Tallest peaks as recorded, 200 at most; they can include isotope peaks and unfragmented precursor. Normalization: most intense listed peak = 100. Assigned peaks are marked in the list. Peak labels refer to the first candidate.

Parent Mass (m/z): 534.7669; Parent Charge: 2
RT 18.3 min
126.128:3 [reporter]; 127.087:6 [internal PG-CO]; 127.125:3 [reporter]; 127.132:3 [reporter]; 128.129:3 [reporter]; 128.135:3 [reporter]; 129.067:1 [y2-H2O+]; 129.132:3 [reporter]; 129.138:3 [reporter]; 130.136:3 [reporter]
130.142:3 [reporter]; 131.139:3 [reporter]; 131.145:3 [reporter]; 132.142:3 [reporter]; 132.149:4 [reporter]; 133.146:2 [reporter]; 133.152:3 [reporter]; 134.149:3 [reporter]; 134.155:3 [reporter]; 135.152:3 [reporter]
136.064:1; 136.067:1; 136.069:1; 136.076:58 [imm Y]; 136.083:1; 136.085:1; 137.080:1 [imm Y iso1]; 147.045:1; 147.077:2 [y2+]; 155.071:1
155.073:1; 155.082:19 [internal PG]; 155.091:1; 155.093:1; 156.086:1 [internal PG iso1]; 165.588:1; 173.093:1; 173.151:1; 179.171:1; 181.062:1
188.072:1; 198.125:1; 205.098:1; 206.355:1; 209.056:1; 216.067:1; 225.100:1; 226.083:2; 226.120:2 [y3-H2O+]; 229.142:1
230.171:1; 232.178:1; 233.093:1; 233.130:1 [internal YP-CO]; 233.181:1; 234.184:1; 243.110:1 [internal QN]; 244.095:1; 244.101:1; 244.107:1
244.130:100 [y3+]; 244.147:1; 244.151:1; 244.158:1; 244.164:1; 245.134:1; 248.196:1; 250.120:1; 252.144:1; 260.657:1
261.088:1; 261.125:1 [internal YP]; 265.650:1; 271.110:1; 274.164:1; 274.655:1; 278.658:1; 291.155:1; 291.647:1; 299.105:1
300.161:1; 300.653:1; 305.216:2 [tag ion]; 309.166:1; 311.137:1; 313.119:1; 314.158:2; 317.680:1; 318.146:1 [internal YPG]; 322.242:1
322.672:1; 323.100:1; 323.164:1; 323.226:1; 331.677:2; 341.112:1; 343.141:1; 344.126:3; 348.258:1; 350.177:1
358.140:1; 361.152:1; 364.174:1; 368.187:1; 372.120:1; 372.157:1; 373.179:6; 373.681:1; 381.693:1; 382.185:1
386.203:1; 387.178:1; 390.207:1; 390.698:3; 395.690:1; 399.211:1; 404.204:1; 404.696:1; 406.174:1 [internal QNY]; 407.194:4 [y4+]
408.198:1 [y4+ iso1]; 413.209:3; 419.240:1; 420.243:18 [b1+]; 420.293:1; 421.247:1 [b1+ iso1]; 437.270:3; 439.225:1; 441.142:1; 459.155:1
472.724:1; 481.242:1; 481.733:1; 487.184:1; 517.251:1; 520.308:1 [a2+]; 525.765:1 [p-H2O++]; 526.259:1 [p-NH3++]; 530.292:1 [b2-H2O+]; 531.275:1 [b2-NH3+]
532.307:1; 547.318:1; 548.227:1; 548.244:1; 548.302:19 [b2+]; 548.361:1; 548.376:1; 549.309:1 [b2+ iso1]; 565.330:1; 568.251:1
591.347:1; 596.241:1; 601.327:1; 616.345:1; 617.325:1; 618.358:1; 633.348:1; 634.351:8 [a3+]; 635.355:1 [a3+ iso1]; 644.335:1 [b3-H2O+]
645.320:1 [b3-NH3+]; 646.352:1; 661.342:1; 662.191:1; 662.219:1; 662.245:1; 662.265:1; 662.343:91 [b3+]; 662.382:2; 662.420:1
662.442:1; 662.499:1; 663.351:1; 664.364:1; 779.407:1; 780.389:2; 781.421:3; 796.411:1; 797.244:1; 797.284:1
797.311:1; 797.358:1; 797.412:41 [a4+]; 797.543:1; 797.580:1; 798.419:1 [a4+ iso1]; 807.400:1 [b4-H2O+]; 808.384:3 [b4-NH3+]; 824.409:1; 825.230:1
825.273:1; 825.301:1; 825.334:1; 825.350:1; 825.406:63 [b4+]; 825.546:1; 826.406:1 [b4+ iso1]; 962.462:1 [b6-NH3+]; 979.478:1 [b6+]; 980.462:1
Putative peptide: [TMTpro]-DQNYPGA, very strong, 99%
Mods: a TMTpro tag on the N-terminus | Mass error: -1.5 ppm | Explained intensity: 87% | Backbone bonds with an ion: 6 of 6 | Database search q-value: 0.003 | Protein: Protease 1 (P15636) | Residues: 343-349 | Measured neutral mass: 1067.519 Da | Peptide ends: one end was not made by the enzyme

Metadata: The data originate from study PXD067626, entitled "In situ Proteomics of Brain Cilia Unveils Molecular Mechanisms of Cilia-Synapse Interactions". Sample source (organism): Mus musculus. Enzyme used for proteolysis: trypsin. The peptide ions were fragmented by HCD.